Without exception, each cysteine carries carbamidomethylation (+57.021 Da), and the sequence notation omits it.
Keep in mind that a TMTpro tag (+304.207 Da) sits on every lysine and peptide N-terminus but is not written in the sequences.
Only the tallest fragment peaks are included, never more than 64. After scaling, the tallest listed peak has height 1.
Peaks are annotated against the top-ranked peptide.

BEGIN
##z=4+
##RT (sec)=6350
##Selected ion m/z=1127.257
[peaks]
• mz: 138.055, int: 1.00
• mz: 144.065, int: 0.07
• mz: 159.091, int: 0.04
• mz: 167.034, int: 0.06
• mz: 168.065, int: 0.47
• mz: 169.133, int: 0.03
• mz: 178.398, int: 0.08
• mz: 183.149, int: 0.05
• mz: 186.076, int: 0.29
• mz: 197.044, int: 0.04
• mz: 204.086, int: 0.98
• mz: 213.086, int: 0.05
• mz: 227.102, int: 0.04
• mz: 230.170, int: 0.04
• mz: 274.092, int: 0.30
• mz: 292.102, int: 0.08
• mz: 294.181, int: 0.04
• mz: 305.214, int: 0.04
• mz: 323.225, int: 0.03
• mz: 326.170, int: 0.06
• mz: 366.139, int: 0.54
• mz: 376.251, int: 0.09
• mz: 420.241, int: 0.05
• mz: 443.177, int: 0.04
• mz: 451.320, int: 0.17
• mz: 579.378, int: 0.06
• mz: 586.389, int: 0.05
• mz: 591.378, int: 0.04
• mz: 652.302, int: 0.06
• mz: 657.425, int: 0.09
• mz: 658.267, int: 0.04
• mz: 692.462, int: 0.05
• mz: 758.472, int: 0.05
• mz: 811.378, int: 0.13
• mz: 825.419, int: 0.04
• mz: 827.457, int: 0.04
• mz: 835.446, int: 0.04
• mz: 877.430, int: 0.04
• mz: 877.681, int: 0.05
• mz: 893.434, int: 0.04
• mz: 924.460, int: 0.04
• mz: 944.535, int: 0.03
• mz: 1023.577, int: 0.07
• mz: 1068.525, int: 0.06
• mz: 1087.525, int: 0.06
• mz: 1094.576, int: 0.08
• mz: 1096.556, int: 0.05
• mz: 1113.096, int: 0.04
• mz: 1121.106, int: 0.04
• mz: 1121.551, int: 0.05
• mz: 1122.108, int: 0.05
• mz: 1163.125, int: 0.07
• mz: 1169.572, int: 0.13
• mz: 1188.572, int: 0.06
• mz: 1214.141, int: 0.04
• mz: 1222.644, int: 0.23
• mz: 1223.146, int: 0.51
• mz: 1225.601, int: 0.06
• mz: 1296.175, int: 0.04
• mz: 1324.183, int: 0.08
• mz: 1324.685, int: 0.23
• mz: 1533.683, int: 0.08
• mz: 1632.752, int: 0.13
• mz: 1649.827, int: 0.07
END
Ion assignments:
138.06	oxonium HexNAc fragment
144.07	oxonium HexNAc fragment
168.07	oxonium HexNAc-2H2O
186.08	oxonium HexNAc-H2O
204.09	oxonium HexNAc
274.09	oxonium NeuAc-H2O
292.10	oxonium NeuAc
305.21	whole tag
366.14	oxonium HexHexNAc
420.24	b1
811.38	b4
924.46	b5
1087.53	b6
1121.11	Y0++
1188.57	b7
1222.64	Y1++
1223.15	Y1++ iso1
1324.18	Y2++
1324.69	Y2++ iso1
Peptide: DFEDLYTPVN(HexNAc5Hex5Fuc1NeuAc1)GSIVIVR as its M+2 isotope (good, 90%)
Modifications: an N-glycan of composition HexNAc5Hex5Fuc1NeuAc1 on N10
Chemical formula: C183[13C]7H304N28[15N]2O93
Theoretical neutral mass: 4503.0156 Da
Backbone bonds with an ion: 5 of 16
Protein match: Transferrin receptor protein 1 (TFRC, P02786)
Position in protein: 242-258
Order not fixed by the main ion series: F2-D4, P8-R17

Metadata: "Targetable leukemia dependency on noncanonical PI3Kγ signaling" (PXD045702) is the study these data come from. Species: Homo sapiens. The sample: extract: phosphopeptide enrichment (Fe-NTA). Digestion was done with trypsin. These are HCD spectra acquired on Orbitrap Fusion Lumos.